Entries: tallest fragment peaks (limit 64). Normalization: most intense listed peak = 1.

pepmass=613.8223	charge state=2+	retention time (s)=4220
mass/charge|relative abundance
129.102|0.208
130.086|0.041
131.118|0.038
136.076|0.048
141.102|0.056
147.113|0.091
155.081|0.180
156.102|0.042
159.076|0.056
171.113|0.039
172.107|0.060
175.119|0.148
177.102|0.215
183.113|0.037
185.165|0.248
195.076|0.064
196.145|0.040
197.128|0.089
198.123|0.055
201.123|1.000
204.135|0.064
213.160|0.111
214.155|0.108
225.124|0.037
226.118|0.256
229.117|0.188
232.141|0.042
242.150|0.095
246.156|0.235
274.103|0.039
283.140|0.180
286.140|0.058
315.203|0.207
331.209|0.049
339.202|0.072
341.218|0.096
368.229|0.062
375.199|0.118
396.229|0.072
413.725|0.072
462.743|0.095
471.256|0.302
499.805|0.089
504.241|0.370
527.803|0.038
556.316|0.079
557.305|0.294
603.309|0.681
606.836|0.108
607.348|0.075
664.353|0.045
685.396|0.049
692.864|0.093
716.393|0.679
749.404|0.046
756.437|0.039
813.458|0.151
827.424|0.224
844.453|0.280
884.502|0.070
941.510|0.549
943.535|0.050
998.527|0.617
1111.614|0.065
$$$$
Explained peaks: 155.081 = int GP, 171.113 = int IG, 175.119 = y1, 198.123 = int PQ-CO, 201.123 = a2, 214.155 = int QL-CO, 226.118 = int PQ, 229.117 = b2, 242.150 = int QL, 246.156 = y2, 283.140 = int GPQ, 286.140 = b3, 339.202 = int PQL, 375.199 = y3, 413.725 = y7-H2O++, 462.743 = y8-NH3++, 471.256 = y8++, 504.241 = y4, 603.309 = y5, 716.393 = y6, 827.424 = y7-NH3, 844.453 = y7, 941.510 = y8, 998.527 = y9, 1111.614 = y10
ID: DIGPQLVEEAR [0.99]
Modified residues: none; Formula: C52H87N15O19; Precursor mass error: -0.2 ppm; Neutral mass: 1225.630 Da; Residues the ladder does not order: none
Likely co-fragmented peptide: VLQLGNTGLGAGAKPEVGR (3+), giving 213.160 = b2, 232.141 = y2, 331.209 = y3, 341.218 = b3, 557.305 = y5, 685.396 = y6, 756.437 = y7, 813.458 = y8

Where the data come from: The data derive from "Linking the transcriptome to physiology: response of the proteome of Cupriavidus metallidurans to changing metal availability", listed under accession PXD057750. The sample was taken from Cupriavidus metallidurans CH34. The sample: medium: Tris-buffered mineral salt medium with sodium gluconate. The proteins underwent trypsin digestion. Acquisition: HCD on Orbitrap Exploris 480.